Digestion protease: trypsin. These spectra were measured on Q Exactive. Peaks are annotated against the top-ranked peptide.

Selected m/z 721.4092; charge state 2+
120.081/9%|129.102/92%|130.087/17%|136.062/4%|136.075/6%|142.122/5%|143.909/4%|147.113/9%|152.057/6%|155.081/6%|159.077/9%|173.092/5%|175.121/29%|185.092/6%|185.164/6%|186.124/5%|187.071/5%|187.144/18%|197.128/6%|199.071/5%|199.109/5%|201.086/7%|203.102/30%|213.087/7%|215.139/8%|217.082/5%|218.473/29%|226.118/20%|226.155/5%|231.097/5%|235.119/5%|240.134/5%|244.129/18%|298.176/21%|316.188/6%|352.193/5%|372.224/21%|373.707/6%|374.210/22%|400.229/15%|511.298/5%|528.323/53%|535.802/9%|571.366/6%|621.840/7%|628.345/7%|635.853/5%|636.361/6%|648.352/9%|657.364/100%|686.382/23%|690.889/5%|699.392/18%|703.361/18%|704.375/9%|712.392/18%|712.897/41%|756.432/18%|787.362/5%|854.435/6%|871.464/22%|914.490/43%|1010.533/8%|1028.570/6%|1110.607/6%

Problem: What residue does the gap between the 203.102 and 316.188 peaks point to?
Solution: It works out to 113.086, which fits leucine or isoleucine (L/I) (residue mass 113.084).

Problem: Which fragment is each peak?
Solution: 147.113 is y_1 +K; 372.224 is y_4 +PGA; 528.323 is y_5 +R; 756.432 is y_7 +LD; 871.464 is y_8 +D; 203.102 is b_2 +TT; 316.188 is b_3 +I; 571.366 is b_5 +VR; 686.382 is b_6 +D; 400.229 is b_7^2 +L; 914.490 is b_8 +D; 535.802 is b_9^2 +R; 648.352 is b_12^2 +PGA; 129.102 is y_1-H2O; 130.087 is y_1-NH3; 511.298 is y_5-NH3; 854.435 is y_8-NH3; 1010.533 is y_9-NH3; 185.092 is b_2-H2O; 298.176 is b_3-H2O; 712.392 is parent-H2O^2; 712.897 is parent-NH3^2; 155.081 is internal-PG; 187.144 is internal-TI-CO; 197.128 is internal-TI-H2O; 215.139 is internal-TI; 226.118 is internal-PGA

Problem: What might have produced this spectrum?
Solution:
#1 TTIVRDLDRPGAK: confident, 99%

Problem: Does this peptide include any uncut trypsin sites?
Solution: 1 found, after R5.

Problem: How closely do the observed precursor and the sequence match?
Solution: By calculation the m/z is 721.4097, which means an error of -0.7 ppm.

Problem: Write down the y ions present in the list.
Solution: y1, y4, y5, y7 and y8.